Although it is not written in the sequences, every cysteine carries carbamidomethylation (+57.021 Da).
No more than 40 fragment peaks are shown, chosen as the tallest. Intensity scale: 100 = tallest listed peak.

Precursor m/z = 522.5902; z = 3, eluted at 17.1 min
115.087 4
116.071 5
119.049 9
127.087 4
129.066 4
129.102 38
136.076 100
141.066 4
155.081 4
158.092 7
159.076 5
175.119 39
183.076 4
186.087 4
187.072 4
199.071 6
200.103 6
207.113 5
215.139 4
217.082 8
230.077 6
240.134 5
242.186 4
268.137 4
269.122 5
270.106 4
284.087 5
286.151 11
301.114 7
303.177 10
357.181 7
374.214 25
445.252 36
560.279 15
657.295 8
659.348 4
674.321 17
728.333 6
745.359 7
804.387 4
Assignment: IKEASEYANDAAQR
Match confidence: firm, 98%
Alternatives: none
Chemical formula: C65H104N20O25 | Monoisotopic mass: 1564.7481 Da | Intensity explained: 74% | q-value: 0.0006
Interpreted peaks:
175.12  y1
303.18  y2
374.21  y3
445.25  y4
560.28  y5
674.32  y6
745.36  y7
242.19  b2
158.09  y1-NH3
286.15  y2-NH3
657.30  y6-NH3
728.33  y7-NH3
141.07  int AS-H2O
159.08  int AS
186.09  int AN
187.07  int DA
199.07  int SE-H2O
200.10  int AQ
217.08  int SE
230.08  int ND
301.11  int AND
136.08  imm(Y)

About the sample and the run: Digest: trypsin. Fragmentation was done with HCD.